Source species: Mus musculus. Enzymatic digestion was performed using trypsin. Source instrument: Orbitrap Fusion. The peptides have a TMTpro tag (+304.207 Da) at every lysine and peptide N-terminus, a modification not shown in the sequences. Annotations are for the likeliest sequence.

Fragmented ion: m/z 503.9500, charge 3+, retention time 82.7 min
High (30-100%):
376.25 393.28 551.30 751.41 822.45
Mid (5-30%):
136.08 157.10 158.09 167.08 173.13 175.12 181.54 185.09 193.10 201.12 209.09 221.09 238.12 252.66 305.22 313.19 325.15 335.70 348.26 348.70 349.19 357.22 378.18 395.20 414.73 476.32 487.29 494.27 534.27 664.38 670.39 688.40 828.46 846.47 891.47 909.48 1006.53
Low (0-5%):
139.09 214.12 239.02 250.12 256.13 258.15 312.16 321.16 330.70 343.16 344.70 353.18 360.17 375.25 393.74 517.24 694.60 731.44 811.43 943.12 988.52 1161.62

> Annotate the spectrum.
175.12 = y1; 395.20 = y3; 494.27 = y4; 551.30 = y5; 664.38 = y6; 751.41 = y7; 822.45 = y8; 909.48 = y9; 1006.53 = y10; 376.25 = b1; 688.40 = b4; 846.47 = b6; 158.09 = y1-NH3; 321.16 = y2-NH3; 378.18 = y3-NH3; 534.27 = y5-NH3; 891.47 = y9-H2O; 988.52 = y10-H2O; 487.29 = b2-NH3; 670.39 = b4-H2O; 828.46 = b6-H2O; 348.26 = a1; 476.32 = a2; 157.10 = int. GV; 167.08 = int. PS-H2O; 173.13 = int. SL-CO; 185.09 = int. PS; 193.10 = int. GY-CO; 201.12 = int. SL; 214.12 = int. GVG; 221.09 = int. GY; 238.12 = int. PSA-H2O; 256.13 = int. PSA; 258.15 = int. SLG; 343.16 = int. PSAS; 136.08 = imm(Y); 305.22 = intact tag

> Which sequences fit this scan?
AQPSASLGVGYR, 99%

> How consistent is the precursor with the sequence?
Calculation gives m/z 503.9497, hence an error of +0.7 ppm.

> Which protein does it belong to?
RNA-binding protein 14 (Rbm14, Q8C2Q3), residues 251 to 262; the same sequence is also encoded elsewhere (other genes: 1).